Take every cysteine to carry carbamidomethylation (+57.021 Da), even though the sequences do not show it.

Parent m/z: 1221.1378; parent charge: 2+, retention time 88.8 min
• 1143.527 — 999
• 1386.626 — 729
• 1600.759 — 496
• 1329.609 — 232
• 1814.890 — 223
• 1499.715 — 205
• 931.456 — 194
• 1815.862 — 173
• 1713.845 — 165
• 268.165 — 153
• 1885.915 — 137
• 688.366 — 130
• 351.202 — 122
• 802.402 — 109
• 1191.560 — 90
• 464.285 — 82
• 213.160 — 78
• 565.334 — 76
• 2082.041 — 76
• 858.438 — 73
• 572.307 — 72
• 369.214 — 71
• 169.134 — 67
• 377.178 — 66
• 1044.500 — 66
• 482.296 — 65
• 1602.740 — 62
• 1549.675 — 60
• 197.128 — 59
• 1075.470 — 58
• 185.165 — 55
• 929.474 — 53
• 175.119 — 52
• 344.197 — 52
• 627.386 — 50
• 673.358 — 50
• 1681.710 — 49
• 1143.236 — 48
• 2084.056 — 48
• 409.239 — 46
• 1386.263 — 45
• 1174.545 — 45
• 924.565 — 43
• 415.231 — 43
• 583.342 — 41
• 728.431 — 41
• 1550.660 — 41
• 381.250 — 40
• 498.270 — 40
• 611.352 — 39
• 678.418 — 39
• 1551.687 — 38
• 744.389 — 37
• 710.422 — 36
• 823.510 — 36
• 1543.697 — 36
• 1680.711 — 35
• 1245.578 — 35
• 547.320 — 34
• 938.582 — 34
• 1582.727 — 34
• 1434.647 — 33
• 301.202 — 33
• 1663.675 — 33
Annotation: 169.134 [int(PV-CO)] | 175.119 [y_1+] | 185.165 [a_2+] | 197.128 [int(PV)] | 213.160 [b_2+] | 268.165 [int(PVA)] | 344.197 [int(VFP)] | 369.214 [int(PVAT)] | 377.178 [y_3+] | 415.231 [int(FPVA)] | 482.296 [int(PVATI)] | 583.342 [int(PVATIT)] | 627.386 [b_6+] | 688.366 [y_6+] | 710.422 [b_7-H2O+] | 728.431 [b_7+] | 802.402 [y_7+] | 823.510 [b_8-H2O+] | 924.565 [b_9-H2O+] | 931.456 [y_8+] | 1143.527 [y_10+] | 1329.609 [y_11+] | 1386.626 [y_12+] | 1499.715 [y_13+] | 1600.759 [y_14+] | 1713.845 [y_15+] | 1814.890 [y_16+] | 1885.915 [y_17+] | 2082.041 [y_19+]
Candidate peptides:
1. LVFPVATITLGWPDENPTLSDR [confident]
Modified residues: none | Molecular formula: C112H173N27O34 | Monoisotopic mass: 2440.2638 Da | Mass error: -1.1 ppm | Share of listed intensity explained: 71% | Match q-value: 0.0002 | Species: Segatella baroniae | Precursor neutral mass: 2440.261 Da | Order not shown by the fragments: L1-V2, P4-V5, P13-D14, P17-L19, S20-D21

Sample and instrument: The sample material stems from Segatella baroniae B14. Proteolysis was carried out with trypsin. Spectra were acquired by HCD fragmentation; the instrument was Q Exactive HF.